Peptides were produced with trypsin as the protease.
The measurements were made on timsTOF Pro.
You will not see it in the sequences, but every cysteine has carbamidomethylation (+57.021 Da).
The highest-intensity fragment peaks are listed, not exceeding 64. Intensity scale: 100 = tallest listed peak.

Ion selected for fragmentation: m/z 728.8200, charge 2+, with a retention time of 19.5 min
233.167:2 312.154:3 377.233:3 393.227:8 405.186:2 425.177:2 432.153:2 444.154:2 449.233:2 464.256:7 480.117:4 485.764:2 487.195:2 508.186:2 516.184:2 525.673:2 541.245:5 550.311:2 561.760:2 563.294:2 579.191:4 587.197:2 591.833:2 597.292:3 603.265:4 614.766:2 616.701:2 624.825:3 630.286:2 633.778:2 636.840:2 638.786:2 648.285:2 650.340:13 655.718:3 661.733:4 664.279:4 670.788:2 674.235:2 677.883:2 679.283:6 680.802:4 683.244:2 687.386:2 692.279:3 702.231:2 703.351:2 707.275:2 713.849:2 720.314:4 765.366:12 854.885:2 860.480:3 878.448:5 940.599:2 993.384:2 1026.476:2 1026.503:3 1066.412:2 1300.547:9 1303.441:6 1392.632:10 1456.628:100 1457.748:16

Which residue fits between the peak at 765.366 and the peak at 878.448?
The residue matching the gap of 113.082 is leucine or isoleucine (L/I), residue mass 113.084.

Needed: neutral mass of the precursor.
Result 1455.625 Da; calc: (m/z − 1.00728) × 2.

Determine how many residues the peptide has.
12 residues.

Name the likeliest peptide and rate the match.
VGCDM[Oxidation]IDWAFAR, 0.99

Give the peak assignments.
y3 at 393.227; b4 at 432.153; y4 at 464.256; y9-H2O++ at 561.760; b5 at 579.191; y5 at 650.340; a6 at 664.279; y11++ at 679.283; b6 at 692.279; parent-NH3++ at 720.314; y6 at 765.366; y7 at 878.448; b8 at 993.384; y10 at 1300.547; parent at 1456.628

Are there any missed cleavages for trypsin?
No.

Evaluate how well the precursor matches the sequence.
m/z calculated: 728.8210. Resulting error: -1.4 ppm.

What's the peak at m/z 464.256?
The ion observed at m/z 464.256 is y4. It represents the last 4 residues (AFAR), charge 1+.

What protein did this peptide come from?
N-acylglucosamine 2-epimerase (Amuc_1947, B2UNP4), residues 268 to 279.